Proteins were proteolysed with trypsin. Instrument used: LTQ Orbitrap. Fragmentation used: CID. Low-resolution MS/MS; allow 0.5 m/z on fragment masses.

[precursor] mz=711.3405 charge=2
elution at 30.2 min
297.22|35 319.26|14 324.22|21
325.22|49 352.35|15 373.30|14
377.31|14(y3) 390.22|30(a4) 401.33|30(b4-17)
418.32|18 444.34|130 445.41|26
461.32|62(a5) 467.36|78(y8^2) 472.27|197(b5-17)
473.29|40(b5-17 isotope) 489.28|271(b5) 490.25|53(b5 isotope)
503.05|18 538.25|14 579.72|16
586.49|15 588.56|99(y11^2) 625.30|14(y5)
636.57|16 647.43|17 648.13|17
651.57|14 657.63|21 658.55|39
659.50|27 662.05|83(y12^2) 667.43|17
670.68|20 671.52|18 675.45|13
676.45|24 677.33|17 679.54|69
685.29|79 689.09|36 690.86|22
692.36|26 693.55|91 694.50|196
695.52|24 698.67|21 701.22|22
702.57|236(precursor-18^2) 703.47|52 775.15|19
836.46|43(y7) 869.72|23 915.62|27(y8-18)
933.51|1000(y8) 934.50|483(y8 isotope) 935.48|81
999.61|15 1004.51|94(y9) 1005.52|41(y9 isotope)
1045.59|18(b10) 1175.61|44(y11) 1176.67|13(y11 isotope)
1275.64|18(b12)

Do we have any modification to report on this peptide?
Yes. Present: oxidation on M10.

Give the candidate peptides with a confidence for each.
1) VFGNAPPNTM[+15.9949]TEK - 99%

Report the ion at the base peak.
The peak at m/z 933.51 is the ion y8, which here means the last 8 residues (PPNTMTEK), charge 1+.

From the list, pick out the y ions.
y3, y5, y7, y8, y9, y11 and y12.

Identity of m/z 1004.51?
The annotation at m/z 1004.51 is y9, which stands for the last 9 residues (APPNTMTEK), charge 1+.

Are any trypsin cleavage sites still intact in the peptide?
Count: 0.